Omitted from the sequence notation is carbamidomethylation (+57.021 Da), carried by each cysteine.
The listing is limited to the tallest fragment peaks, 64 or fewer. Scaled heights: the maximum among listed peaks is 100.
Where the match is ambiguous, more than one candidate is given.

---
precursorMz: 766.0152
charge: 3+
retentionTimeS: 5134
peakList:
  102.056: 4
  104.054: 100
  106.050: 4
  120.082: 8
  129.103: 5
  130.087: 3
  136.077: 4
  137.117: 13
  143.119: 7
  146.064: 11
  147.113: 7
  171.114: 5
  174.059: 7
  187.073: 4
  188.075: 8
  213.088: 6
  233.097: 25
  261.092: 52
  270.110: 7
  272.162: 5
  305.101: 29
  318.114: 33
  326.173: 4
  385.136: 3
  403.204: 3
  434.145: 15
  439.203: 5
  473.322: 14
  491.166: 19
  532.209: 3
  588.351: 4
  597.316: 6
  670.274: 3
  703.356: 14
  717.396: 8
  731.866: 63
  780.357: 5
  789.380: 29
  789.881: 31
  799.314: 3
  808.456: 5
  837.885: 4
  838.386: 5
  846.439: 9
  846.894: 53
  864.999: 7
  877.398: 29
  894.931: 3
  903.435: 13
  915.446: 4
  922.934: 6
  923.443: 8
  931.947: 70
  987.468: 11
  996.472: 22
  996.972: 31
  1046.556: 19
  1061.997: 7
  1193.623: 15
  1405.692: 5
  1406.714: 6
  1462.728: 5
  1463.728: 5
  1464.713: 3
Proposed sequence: (+42.01)-MMEGLDDGPDFLSEEDRGLK (confident, 99%)
Calculated mass: 2295.0035 Da; Mass error: +8.8 ppm; Backbone bonds with an ion: 15 of 19; Protein match: Sorting nexin-6 (SNX6, Q9UNH7); Protein positions: 1-20; Observed mass: 2295.024 Da; Order taken from the database: P9-D10, L12-S13, R17-L19
Peak assignments:
147.11 y1+
473.32 y4+
588.35 y5+
717.40 y6+
846.44 y7+
1046.56 y9+
1193.62 y10+
597.32 y10++
703.36 y12++
1462.73 y13+
731.87 y13++
789.38 y14++
846.89 y15++
903.44 y16++
931.95 y17++
996.47 y18++
1062.00 y19++
174.06 b1+
305.10 b2+
434.15 b3+
491.17 b4+
129.10 y1-H2O+
130.09 y1-NH3+
837.89 y15-H2O++
838.39 y15-NH3++
894.93 y16-NH3++
922.93 y17-H2O++
923.44 y17-NH3++
987.47 y18-H2O++
146.06 a1+
143.12 int(GL-CO)
171.11 int(GL)
187.07 int(EG)
213.09 int(PD)
233.10 int(ME-CO)
261.09 int(ME)
270.11 int(DGP)
318.11 int(MEG)
385.14 int(DDGP)
102.06 Imm-E
104.05 Imm-M
120.08 Imm-F
789.88 y14++ iso1
996.97 y18++ iso1
1463.73 y13+ iso1

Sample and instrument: The sample was prepared from Homo sapiens. Sample conditions: extract: whole proteome; method: triplex SILAC (light/medium/heavy), basic reversed-phase fractionation, Q Exactive; silac mix: light DMSO, medium lenalidomide 1 uM, heavy lenalidomide 10 uM; fraction: 17. Digestion: trypsin. Frag. method: HCD.